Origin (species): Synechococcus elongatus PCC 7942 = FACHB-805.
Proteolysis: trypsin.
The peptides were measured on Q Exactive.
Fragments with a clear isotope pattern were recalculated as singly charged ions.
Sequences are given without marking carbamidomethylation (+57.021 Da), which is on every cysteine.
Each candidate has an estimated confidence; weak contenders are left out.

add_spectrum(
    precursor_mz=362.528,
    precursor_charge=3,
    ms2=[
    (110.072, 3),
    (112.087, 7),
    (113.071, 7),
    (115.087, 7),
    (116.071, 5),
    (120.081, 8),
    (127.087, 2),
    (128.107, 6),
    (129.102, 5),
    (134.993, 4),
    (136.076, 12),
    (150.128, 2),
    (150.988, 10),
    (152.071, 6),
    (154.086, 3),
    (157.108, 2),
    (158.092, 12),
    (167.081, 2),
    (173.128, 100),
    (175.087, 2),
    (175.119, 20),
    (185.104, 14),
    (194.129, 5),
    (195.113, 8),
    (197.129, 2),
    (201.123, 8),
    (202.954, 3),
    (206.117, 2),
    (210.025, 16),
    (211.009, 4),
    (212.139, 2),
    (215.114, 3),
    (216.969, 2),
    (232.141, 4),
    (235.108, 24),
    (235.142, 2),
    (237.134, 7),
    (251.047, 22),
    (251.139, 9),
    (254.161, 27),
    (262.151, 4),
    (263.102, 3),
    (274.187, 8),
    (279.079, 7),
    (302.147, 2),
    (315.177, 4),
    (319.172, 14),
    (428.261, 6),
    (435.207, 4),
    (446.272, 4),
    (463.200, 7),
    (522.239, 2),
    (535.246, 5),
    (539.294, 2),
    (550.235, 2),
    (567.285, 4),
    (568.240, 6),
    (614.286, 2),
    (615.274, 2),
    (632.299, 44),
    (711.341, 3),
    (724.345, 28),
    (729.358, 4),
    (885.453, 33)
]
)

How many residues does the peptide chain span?
Peptide length = 10 residues.

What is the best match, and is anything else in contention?
1) SLPRPSESGR [confident]

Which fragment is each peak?
173.128 -> a2 | 632.299 -> y6 | 885.453 -> y8 | 254.161 -> internal PR | 175.119 -> y1 | 319.172 -> y3 | 158.092 -> y1-NH3 | 201.123 -> b2 | 112.087 -> imm(R-NH3) | 535.246 -> y5 | 567.285 -> internal PRPSE | 232.141 -> y2 | 215.114 -> y2-NH3 | 615.274 -> y6-NH3 | 157.108 -> y1-H2O | 302.147 -> y3-NH3 | 614.286 -> y6-H2O

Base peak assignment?
You are looking at a2 at m/z 173.128, which corresponds to the first 2 residues (SL), charge 1+, minus CO.

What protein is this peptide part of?
Uncharacterized AAA domain-containing protein ycf46 (Synpcc7942_0417, Q31R70), residues 158 to 167.

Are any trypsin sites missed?
The peptide contains none.

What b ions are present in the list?
b2.